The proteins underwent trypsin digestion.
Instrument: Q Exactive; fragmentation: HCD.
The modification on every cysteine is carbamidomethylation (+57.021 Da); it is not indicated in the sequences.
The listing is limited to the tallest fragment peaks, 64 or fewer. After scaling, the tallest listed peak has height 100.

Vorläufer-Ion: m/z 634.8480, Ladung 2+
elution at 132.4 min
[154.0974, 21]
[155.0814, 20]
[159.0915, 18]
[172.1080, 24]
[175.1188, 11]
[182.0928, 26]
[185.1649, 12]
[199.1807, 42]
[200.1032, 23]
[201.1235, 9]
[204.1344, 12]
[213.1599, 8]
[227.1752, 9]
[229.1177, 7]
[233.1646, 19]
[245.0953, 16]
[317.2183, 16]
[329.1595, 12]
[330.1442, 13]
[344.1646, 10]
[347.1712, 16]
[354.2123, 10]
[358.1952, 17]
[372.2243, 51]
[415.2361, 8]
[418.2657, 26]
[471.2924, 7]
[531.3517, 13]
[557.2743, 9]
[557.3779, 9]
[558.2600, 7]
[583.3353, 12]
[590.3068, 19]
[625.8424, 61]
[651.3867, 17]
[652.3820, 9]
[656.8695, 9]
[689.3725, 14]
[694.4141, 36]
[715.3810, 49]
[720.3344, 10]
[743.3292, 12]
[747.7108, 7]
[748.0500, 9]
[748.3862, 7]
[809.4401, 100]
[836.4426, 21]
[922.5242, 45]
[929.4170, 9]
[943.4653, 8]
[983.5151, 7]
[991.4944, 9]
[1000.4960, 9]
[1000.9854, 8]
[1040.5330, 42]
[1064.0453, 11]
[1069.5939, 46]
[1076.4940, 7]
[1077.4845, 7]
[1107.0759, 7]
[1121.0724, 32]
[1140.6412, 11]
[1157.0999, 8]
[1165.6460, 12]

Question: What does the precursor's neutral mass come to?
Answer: The expression (m/z − 1.00728) × 2 evaluates to 1267.681 Da.

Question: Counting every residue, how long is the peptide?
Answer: Residues: 11.

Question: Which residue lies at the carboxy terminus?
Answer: Lysine, written K.

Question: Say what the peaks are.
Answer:
ion	m/z
y3 +GLK	317.22
y4 +T	418.27
y5 +L	531.35
y6 +Y	694.41
y7 +D	809.44
y8 +I	922.52
y9 +F	1069.59
b2 +QA	200.10
b3 +F	347.17
b2-H2O	182.09
b3-H2O	329.16
b3-NH3	330.14
b5-H2O	557.27
b5-NH3	558.26
b6-H2O	720.33
b9-H2O	991.49
a2	172.11
precursor-H2O 2+	625.84
ID-CO internal	201.12
ID internal	229.12

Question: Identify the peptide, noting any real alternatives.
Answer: QAFIDYLTGLK - 99%

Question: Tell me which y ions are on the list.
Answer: y3, y4, y5, y6, y7, y8 and y9.

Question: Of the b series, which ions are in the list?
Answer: b2 and b3.